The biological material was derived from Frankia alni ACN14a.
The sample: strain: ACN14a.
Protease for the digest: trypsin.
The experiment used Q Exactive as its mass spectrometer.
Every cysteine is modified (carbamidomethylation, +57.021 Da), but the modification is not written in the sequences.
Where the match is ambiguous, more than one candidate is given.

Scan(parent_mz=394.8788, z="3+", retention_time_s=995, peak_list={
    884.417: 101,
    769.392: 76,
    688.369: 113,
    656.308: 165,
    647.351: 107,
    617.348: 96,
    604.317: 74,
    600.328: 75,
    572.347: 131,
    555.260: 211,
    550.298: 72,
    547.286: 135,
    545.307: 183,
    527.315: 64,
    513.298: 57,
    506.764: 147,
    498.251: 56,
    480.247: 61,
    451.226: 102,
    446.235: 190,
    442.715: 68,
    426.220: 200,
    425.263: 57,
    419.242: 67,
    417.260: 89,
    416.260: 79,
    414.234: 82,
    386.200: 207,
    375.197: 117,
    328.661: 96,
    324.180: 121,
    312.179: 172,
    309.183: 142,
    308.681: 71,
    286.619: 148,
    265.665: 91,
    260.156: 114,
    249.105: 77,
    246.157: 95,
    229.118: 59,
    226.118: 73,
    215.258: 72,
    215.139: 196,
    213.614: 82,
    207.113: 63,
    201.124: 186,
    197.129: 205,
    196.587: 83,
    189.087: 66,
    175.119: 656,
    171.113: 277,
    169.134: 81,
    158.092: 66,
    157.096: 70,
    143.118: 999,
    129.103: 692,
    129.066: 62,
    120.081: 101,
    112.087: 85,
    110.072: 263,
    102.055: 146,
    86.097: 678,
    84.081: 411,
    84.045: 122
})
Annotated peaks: 175.119 -> y1+ +R | 312.179 -> y2+ +H | 426.220 -> y3+ +N | 213.614 -> y3++ | 555.260 -> y4+ +E | 656.308 -> y5+ +T | 328.661 -> y5++ | 769.392 -> y6+ +L | 884.417 -> y7+ +D | 442.715 -> y7++ | 506.764 -> y8++ +K | 171.113 -> b2+ +GL | 414.234 -> b4+ +KD | 527.315 -> b5+ +L | 158.092 -> y1-NH3+ | 498.251 -> y8-NH3++ | 143.118 -> a2+ | 197.129 -> internal LT-H2O | 201.124 -> internal DL-CO | 215.139 -> internal LT | 229.118 -> internal DL | 84.045 -> imm E-H2O | 84.081 -> imm K-NH3 | 86.097 -> imm L/I | 102.055 -> imm E | 110.072 -> imm H | 112.087 -> imm R-NH3
Best candidate: GLKDLTENHR (firm, 99%)
PTMs: none
Formula: C49H83N17O17
Calculated mass: 1181.6153 Da
Mass error: -0.6 ppm
Intensity explained: 58%
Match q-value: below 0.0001
Source protein: Monooxygenase (FRAAL2518, Q0RMT2)
Species: Frankia alni
Stretches of unproven order: G1-L2